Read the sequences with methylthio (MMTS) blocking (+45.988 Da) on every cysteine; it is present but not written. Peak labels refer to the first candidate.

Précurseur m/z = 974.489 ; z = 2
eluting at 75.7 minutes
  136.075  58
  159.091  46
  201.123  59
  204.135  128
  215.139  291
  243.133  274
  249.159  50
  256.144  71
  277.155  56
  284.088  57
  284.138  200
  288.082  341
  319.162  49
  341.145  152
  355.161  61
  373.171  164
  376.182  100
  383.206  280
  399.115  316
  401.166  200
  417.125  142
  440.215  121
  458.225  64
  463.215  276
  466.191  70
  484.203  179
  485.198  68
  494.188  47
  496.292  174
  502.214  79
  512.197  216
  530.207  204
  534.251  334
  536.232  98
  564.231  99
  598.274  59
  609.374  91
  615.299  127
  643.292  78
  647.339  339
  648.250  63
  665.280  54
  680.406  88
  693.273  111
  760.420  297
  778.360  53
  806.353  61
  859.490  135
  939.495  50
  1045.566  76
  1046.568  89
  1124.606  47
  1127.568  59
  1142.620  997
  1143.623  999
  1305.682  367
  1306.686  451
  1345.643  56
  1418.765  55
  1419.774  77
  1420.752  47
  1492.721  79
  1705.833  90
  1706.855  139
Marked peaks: 204.135 y2, 319.162 y3, 376.182 y4, 463.215 y5, 534.251 y6, 647.339 y7, 760.420 y8, 859.490 y9, 1045.566 y10, 1142.620 y11, 1305.682 y12, 1418.765 y13, 1705.833 y16, 243.133 b2, 530.207 b5, 643.292 b6, 806.353 b7, 1124.606 y11-H2O, 512.197 b5-H2O, 215.139 a2, 502.214 a5, 615.299 a6, 778.360 a7, 249.159 IY-CO internal, 256.144 PW-CO internal, 277.155 IY internal, 284.138 PW internal, 288.082 N(+0.98)GD internal, 383.206 PWV internal, 401.166 N(+0.98)GDI internal, 417.125 EN(+0.98)GD internal, 496.292 PWVI internal, 609.374 PWVIL internal, 136.075 immonium Y, 159.091 immonium W, 1046.568 y10 isotope, 1143.623 y11 isotope, 1306.686 y12 isotope, 1419.774 y13 isotope
Interpretation: IEN(+0.98)GDIYPWVILASGDGK (prob. 95%)
Mods: deamidation on N3; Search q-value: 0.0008; Protein match: Apyrase-like (LOC103522838, A0A1S3DS04); Organism: Diaphorina citri

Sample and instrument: Species: Diaphorina citri. The proteins had been digested by trypsin. Which instrument? Q Exactive.